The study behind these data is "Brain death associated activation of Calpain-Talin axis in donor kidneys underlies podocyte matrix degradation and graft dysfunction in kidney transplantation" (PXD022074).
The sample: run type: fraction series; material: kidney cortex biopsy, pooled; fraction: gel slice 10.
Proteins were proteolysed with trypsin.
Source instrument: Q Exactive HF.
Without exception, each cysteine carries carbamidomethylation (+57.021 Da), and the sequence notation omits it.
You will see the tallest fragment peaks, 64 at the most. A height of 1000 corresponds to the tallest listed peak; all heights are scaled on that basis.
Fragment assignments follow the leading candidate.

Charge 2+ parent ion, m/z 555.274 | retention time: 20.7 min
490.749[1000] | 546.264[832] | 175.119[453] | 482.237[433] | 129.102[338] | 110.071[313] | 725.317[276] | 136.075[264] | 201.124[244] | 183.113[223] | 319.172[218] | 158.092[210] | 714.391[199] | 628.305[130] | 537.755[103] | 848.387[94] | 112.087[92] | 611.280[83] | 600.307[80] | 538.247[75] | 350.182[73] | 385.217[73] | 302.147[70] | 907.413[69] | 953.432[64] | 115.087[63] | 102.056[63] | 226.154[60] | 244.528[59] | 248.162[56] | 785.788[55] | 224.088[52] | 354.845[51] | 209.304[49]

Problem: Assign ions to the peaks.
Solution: 175.119 -> y1, 319.172 -> y3, 482.237 -> y4, 611.280 -> y5, 725.317 -> y6, 490.749 -> y8++, 385.217 -> b3, 628.305 -> b5, 848.387 -> b7, 158.092 -> y1-NH3, 302.147 -> y3-NH3, 102.056 -> a1, 201.124 -> a2, 600.307 -> a5, 546.264 -> parent-H2O++, 112.087 -> immonium R-NH3, 136.075 -> immonium Y

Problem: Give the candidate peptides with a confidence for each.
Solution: EVRNEYGSR (very likely, 90%)

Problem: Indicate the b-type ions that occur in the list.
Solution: b3, b5 and b7.

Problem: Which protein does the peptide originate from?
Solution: Far upstream element-binding protein 1 (FUBP1, Q96AE4), residues 263 to 271.

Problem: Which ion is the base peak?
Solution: The peak at m/z 490.749 is the ion y8++, which here means the last 8 residues (VRNEYGSR), charge 2+.